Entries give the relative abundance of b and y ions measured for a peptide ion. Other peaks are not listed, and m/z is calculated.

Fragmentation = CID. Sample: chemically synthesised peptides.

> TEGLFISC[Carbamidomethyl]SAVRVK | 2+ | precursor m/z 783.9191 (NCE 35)
231.10/4 "b2",246.18/2 "y2",288.12/14 "b3",401.20/8 "b4",402.28/18 "y3"
410.23/1 "y7++",453.74/2 "y8++",501.35/8 "y4",510.29/3 "y9++",548.27/12 "b5"
572.39/9 "y5",583.82/12 "y10++",640.36/9 "y11++",659.42/16 "y6",661.36/19 "b6"
668.87/73 "y12++",710.87/3 "b13++",733.40/6 "y13++",748.39/4 "b7",819.45/21 "y7"
906.48/100 "y8",908.42/14 "b8",995.45/1 "b9",1019.57/51 "y9",1066.49/2 "b10"
1165.56/3 "b11",1166.64/40 "y10",1279.72/2 "y11",1321.66/8 "b12",1336.74/7 "y12"
1420.73/6 "b13"

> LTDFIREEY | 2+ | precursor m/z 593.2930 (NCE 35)
182.08/15 "y1",215.14/21 "b2",311.12/2 "y2",330.17/15 "b3",438.23/2 "b7++"
440.17/3 "y3",477.23/23 "b4",486.23/3 "y7++",502.76/72 "b8++",536.75/6 "y8++"
596.27/12 "y4",709.35/47 "y5",746.42/17 "b6",856.42/32 "y6",875.46/14 "b7"
971.45/100 "y7",1004.50/62 "b8",1072.49/12 "y8"

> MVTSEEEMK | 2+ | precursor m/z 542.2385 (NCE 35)
231.12/23 "b2",278.15/3 "y2",332.16/5 "b3",407.20/2 "y3",419.20/20 "b4"
427.18/4 "y7++",476.72/2 "y8++",536.24/4 "y4",665.28/4 "y5",677.28/1 "b6"
752.31/13 "y6",806.32/2 "b7",853.36/100 "y7",937.36/2 "b8",952.43/7 "y8"